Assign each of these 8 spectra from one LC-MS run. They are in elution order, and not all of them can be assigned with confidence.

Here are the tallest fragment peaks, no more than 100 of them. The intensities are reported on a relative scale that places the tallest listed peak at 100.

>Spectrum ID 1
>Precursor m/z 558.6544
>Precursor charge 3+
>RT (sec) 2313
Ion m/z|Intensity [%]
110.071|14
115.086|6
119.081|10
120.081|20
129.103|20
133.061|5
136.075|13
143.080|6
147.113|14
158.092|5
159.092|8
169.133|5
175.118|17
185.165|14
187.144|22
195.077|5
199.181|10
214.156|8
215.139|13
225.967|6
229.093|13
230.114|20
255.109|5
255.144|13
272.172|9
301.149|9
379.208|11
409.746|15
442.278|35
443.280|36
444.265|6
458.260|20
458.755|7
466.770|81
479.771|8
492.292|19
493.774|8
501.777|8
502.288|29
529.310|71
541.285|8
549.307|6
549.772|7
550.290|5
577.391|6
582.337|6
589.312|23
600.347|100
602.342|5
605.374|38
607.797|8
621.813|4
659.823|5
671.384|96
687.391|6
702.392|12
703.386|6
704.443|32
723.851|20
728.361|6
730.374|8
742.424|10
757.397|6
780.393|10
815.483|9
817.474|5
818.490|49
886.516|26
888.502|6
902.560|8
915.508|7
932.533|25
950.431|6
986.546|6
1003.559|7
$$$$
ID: ALH[Carbamidomethyl]ILVNNAAASGLPR
Probability correct: 0.45
Competing matches: [Carbamidomethyl]-ALHILVNNAAASGLPR, 0.25
Peak annotations, taking the likeliest candidate:
Imm-H	110.071
internal AA-CO	115.086
internal AA	143.080
y(1)-NH3	158.092
y(1)	175.118
internal NN	229.093
internal AAS	230.114
y(2)-NH3	255.144
y(2)	272.172
internal AAAS	301.149
b(3)	379.208
b(7)++	409.746
y(4)	442.278
b(8)-NH3++	458.260
b(8)++	466.770
b(4)	492.292
b(9)-NH3++	493.774
b(9)++	502.288
y(5)	529.310
y(6)-H2O	582.337
y(6)	600.347
b(5)	605.374
y(7)	671.384
b(6)	704.443
y(8)	742.424
b(7)	818.490
b(8)-NH3	915.508
b(8)	932.533
b(9)-NH3	986.546
b(9)	1003.559

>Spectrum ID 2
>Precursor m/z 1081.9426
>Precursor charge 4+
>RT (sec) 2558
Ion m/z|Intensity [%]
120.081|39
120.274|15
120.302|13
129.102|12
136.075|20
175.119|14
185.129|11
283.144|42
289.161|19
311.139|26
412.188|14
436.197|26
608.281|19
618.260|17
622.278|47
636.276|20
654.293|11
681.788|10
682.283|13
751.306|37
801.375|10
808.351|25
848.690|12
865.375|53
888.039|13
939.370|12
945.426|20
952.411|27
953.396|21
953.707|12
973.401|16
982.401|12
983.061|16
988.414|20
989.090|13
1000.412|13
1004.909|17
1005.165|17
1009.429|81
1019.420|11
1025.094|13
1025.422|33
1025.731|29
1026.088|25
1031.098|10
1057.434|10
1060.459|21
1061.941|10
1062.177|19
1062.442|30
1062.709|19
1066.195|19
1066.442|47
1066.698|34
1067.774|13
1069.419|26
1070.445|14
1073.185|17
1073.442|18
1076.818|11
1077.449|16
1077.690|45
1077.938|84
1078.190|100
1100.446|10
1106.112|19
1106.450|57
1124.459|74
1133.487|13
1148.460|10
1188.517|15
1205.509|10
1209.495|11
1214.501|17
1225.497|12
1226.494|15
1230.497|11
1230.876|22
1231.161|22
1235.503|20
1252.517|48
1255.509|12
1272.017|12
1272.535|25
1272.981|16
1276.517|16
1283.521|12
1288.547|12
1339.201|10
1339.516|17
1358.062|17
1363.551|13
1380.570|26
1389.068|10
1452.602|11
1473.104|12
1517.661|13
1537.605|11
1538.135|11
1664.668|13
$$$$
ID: FYTSHN[Deamidated]GMQFSTFDKDNDKYDGNC[Carbamidomethyl]AQQDGSGWWM[Oxidation]NR
Probability correct: 0.95
Peak annotations:
Imm-F	120.081
Imm-Y	136.075
y(1)	175.119
a(2)	283.144
y(2)	289.161
b(2)	311.139
b(3)	412.188
y(3)	436.197
a(5)	608.281
b(5)-H2O	618.260
y(4)	622.278
b(5)	636.276
y(11)-H2O++	681.788
y(11)-NH3++	682.283
b(6)	751.306
y(6)-CH4SO	801.375
y(5)	808.351
y(6)	865.375
b(8)	939.370
y(7)	952.411
b(25)+++	982.401
y(8)	1009.429
b(26)+++	1025.094
b(26)+++ isotope	1025.422
y(9)-CH4SO	1060.459
b(27)+++	1067.774
precursor-H2O++++	1077.449
precursor-NH3++++	1077.690
precursor-NH3++++ isotope	1077.938
precursor-NH3++++ 2nd isotope	1078.190
b(28)+++	1106.112
y(9)-H2O	1106.450
y(9)	1124.459
y(10)-CH4SO	1188.517
b(20)-H2O++	1205.509
y(20)++	1209.495
b(10)	1214.501
y(31)+++	1230.497
y(10)-NH3	1235.503
y(10)	1252.517
b(21)++	1272.017
b(11)-H2O	1283.521
y(11)-NH3	1363.551
y(11)	1380.570
b(25)++	1473.104
b(14)	1664.668

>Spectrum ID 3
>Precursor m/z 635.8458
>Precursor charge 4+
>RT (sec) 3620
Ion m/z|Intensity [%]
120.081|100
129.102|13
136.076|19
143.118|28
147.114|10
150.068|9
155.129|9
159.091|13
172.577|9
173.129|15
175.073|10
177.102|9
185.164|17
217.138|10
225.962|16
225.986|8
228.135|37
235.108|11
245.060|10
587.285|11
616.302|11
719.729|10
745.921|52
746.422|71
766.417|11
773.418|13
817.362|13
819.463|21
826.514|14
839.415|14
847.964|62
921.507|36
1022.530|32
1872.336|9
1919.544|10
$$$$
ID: GGIVGIN[Deamidated]SFGFGGSNVHIILRPAEK
Probability correct: 0.90
Peak annotations:
Imm-F	120.081
y(1)-H2O	129.102
y(1)	147.114
b(3)	228.135
internal SF	235.108
y(20)+++	719.729
y(14)++	745.921
y(14)++ isotope	746.422
y(15)++	819.463
y(7)	826.514
y(16)++	847.964
y(17)++	921.507
y(19)++	1022.530

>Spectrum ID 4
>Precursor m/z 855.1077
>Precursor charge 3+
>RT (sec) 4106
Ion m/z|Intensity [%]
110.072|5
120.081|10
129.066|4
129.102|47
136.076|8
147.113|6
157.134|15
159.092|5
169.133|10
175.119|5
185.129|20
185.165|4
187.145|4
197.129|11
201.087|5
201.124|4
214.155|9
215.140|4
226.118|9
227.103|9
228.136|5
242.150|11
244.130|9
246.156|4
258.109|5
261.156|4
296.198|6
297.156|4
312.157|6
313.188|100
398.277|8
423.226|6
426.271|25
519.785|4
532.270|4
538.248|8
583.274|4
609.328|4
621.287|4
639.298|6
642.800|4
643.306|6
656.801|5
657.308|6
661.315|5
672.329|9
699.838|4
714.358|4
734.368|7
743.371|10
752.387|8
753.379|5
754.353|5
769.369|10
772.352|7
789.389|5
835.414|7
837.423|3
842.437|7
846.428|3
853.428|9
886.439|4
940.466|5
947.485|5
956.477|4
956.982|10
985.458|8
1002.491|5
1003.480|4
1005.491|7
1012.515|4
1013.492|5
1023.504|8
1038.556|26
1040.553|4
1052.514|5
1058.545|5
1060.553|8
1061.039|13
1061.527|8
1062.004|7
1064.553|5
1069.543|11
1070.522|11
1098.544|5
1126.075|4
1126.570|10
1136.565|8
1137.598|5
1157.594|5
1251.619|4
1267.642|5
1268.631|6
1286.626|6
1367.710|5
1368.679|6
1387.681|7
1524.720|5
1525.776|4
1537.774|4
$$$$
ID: ALQIPEPVDTLTST[Dehydrated]INVQEAEANK
Probability correct: 0.15
Competing matches: ALQIPEPVDTLT[Dehydrated]STINVQEAEANK, 0.10; ALQIPEPVDTLTS[Dehydrated]TINVQEAEANK, 0.10
Peak annotations, taking the likeliest candidate:
y(1)-H2O	129.102
y(1)	147.113
a(2)	157.134
b(2)	185.129
y(2)-NH3	244.130
y(2)	261.156
internal PVD	312.157
b(3)	313.188
a(4)	398.277
internal PEPV	423.226
b(4)	426.271
y(5)	532.270
internal PEPVD	538.248
internal PEPVDT	639.298
y(6)-H2O	643.306
y(6)	661.315
y(7)-NH3	772.352
y(18)-H2O++	947.485
y(18)++	956.477
y(9)-NH3	985.458
y(9)	1002.491
b(10)	1064.553
y(20)++	1069.543
y(10)-NH3	1098.544
y(21)++	1126.075
y(21)++ isotope	1126.570
y(12)-H2O	1267.642
y(12)-NH3	1268.631
y(13)-H2O	1368.679

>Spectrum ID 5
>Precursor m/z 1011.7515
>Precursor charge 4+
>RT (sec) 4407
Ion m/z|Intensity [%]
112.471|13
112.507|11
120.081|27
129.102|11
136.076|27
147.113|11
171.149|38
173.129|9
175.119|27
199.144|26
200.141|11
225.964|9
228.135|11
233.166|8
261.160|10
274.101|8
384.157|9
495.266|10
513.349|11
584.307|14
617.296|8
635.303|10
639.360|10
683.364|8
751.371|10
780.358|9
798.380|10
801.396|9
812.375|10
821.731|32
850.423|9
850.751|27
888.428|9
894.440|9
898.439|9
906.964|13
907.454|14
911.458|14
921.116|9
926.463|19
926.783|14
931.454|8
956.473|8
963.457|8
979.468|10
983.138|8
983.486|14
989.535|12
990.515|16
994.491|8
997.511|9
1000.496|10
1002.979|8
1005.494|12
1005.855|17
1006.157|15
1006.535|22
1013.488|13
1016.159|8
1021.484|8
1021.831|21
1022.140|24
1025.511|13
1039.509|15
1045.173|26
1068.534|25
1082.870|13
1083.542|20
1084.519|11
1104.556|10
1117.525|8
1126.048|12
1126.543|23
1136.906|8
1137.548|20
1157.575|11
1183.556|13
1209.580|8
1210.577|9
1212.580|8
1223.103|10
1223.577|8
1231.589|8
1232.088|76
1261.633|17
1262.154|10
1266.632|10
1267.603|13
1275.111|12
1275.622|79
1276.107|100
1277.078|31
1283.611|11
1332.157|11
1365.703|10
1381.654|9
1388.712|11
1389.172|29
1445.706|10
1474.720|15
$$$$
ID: VVSEGYYLANGINISPDN[Deamidated]SHVYVADLFDHNVHVLDR with an M+1 precursor
Probability correct: 0.80
Competing matches: VVSEGYYLANGINISPDNSHVYVADLFDHN[Deamidated]VHVLDR with an M+1 precursor, 0.10
Peak annotations, taking the likeliest candidate:
Imm-F	120.081
Imm-Y	136.076
a(2)	171.149
y(1)	175.119
b(2)	199.144
internal IN-CO	200.141
internal IN	228.135
internal LF-CO	233.166
internal LF	261.160
internal GYY	384.157
y(8)++	495.266
b(6)-H2O	617.296
b(6)	635.303
y(5)	639.360
b(7)-H2O	780.358
b(7)	798.380
y(21)+++	821.731
y(22)+++	850.751
y(23)+++	888.428
y(15)-NH3++	898.439
y(15)++	906.964
b(8)	911.458
y(24)+++	926.463
y(16)++	956.473
y(26)+++	983.138
y(8)	989.535
y(18)++	1068.534
y(9)	1104.556
y(19)-NH3++	1117.525
y(19)++	1126.048
y(19)++ isotope	1126.543
y(30)+++	1136.906
y(20)++	1183.556
y(21)-H2O++	1223.103
y(21)-NH3++	1223.577
y(21)++	1232.088
b(12)	1266.632
y(22)++	1275.622
y(23)++	1332.157
y(24)++	1389.172
y(25)++	1445.706

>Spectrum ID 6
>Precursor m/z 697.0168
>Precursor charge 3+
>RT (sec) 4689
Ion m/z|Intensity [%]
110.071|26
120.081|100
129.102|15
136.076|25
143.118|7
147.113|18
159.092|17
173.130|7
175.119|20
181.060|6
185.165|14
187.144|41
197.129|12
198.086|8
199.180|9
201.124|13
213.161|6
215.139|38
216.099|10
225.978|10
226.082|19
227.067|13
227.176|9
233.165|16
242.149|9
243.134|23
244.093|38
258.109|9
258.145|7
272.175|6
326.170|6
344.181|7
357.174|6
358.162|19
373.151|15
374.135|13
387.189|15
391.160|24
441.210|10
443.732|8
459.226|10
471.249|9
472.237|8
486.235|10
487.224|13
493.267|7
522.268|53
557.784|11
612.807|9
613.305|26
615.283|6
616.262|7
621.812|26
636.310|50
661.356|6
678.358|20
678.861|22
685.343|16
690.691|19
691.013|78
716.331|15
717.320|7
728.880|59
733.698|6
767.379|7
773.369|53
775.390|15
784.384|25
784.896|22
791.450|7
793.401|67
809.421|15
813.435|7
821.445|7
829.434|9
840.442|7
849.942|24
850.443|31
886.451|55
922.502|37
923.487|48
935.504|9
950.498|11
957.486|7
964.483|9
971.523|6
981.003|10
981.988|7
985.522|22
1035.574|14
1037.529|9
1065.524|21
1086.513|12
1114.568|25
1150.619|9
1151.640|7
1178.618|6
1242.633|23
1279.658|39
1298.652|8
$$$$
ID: QN[Deamidated]FLETIQEVLHNPSYR
Probability correct: 0.98
Peak annotations:
Imm-H	110.071
Imm-F	120.081
Imm-Y	136.076
y(1)	175.119
internal VL-CO	185.165
internal TI-CO	187.144
internal TI-H2O	197.129
internal VL	213.161
internal TI	215.139
a(2)	216.099
b(2)-H2O	226.082
b(2)-NH3	227.067
internal IQ	242.149
internal LE	243.134
b(2)	244.093
internal QE	258.109
internal LET-H2O	326.170
internal LET	344.181
internal QEV	357.174
b(3)-H2O	373.151
b(3)-NH3	374.135
y(6)++	387.189
b(3)	391.160
y(7)++	443.732
internal ETIQ	472.237
b(4)-H2O	486.235
b(4)-NH3	487.224
y(8)++	493.267
y(4)	522.268
y(9)++	557.784
y(10)-H2O++	612.807
y(10)-NH3++	613.305
b(5)-H2O	615.283
b(5)-NH3	616.262
y(10)++	621.812
y(5)	636.310
y(11)++	678.358
y(11)++ isotope	678.861
precursor-H2O+++	691.013
b(6)-H2O	716.331
b(6)-NH3	717.320
y(12)++	728.880
y(6)	773.369
b(13)-H2O++	775.390
b(13)++	784.384
y(13)-NH3++	784.896
y(13)++	793.401
y(14)++	849.942
y(14)++ isotope	850.443
y(7)	886.451
y(15)++	923.487
y(16)++	981.003
y(8)	985.522
b(9)-H2O	1086.513
y(9)	1114.568
y(10)	1242.633
b(11)-H2O	1298.652

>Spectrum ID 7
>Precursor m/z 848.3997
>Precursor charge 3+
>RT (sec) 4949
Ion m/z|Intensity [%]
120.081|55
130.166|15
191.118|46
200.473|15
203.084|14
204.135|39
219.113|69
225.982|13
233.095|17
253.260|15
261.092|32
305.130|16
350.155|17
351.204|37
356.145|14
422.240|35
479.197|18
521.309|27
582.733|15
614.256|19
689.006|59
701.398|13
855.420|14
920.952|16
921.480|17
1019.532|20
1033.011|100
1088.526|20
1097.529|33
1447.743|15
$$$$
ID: unassigned

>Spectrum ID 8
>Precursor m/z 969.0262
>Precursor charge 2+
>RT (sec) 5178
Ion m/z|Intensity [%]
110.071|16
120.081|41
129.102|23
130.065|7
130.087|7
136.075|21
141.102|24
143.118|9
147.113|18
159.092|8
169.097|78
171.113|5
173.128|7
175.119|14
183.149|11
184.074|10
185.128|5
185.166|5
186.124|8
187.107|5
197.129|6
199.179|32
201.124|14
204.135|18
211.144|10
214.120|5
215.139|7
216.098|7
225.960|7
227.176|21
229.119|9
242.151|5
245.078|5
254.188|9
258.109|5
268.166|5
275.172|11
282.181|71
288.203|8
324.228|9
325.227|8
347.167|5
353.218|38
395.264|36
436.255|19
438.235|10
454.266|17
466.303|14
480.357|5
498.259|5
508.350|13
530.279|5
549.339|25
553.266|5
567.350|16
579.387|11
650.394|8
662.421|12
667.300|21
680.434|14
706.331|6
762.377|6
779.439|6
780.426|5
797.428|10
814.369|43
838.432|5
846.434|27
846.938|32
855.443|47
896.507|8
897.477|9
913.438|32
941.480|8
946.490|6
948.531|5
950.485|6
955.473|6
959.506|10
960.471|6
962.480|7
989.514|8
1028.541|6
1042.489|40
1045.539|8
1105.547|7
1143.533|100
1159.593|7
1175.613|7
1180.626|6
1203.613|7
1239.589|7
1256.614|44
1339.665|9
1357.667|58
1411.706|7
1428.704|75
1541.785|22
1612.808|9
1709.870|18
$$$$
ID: LLPAIATLTEVFNDYAGK with an M+1 precursor
Probability correct: 0.99
Peak annotations:
Imm-F	120.081
y(1)-H2O	129.102
y(1)-NH3	130.087
Imm-Y	136.075
internal PA-CO	141.102
y(1)	147.113
internal PA	169.097
internal LP-CO	183.149
internal AI	185.128
y(2)-H2O	186.124
y(2)-NH3	187.107
internal TL-H2O	197.129
a(2)	199.179
internal EV-CO	201.124
y(2)	204.135
internal LP	211.144
internal TL	215.139
b(2)	227.176
internal EV	229.119
y(3)	275.172
internal LPA	282.181
b(3)	324.228
internal PAIA	353.218
b(4)	395.264
y(4)	438.235
internal PAIAT	454.266
a(5)	480.357
b(5)	508.350
y(5)	553.266
internal PAIATL	567.350
b(6)	579.387
b(7)-H2O	662.421
y(6)	667.300
b(7)	680.434
y(7)	814.369
y(16)-H2O++	846.434
y(16)-NH3++	846.938
y(16)++	855.443
y(8)	913.438
y(9)	1042.489
y(10)	1143.533
y(11)-NH3	1239.589
y(11)	1256.614
y(12)-H2O	1339.665
y(12)	1357.667
y(13)	1428.704
y(14)	1541.785
y(15)	1612.808
y(16)	1709.870

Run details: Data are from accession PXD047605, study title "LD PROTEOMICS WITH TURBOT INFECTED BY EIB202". The sample was sourced from Scophthalmus maximus. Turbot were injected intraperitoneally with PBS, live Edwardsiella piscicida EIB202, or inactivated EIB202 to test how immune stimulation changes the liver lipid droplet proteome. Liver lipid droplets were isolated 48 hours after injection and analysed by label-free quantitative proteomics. Sample conditions: material: liver lipid droplets; time: 48 hours post-injection; treatment: PBS injection (control). Digestion: trypsin. Instrument: Q Exactive HF; fragmentation: HCD.